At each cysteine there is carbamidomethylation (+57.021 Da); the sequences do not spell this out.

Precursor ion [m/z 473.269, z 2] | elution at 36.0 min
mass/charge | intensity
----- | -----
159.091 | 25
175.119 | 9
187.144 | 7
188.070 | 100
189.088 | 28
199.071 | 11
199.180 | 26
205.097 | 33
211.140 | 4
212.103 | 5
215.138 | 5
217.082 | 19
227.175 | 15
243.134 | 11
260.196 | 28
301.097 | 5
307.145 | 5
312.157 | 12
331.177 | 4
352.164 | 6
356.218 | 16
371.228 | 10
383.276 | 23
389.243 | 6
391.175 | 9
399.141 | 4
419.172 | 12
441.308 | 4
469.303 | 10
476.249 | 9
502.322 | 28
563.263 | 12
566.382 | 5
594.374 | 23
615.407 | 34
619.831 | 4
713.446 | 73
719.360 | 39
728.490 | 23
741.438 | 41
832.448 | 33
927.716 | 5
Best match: ILRPGGFW
Posterior probability: 98%
Modifications: none
Formula: C47H68N12O9
Explained intensity: 48%
Cleavages seen: 5 of 7
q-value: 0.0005
Observed mass: 944.523 Da
Cleavage: one end was not made by the enzyme
Fragment assignments: y1+ = 205.097; y2+ = 352.164; y5+ = 563.263; y6+ = 719.360; y7+ = 832.448; b2+ = 227.175; b3+ = 383.276; b6+ = 594.374; b7+ = 741.438; b7++ = 371.228; y3-H2O+ = 391.175; a2+ = 199.180; a7+ = 713.446; int. PGG = 212.103; Imm-W = 159.091

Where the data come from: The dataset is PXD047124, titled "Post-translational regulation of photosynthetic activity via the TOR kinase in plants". The sample was prepared from Nicotiana benthamiana. Experimental condition: material: leaf; treatment: biotin labelling; time: 30 min; extract: streptavidin enrichment of biotinylated proteins. Proteins were subjected to digestion with trypsin. Tandem mass spectra were obtained on Q Exactive by means of HCD fragmentation.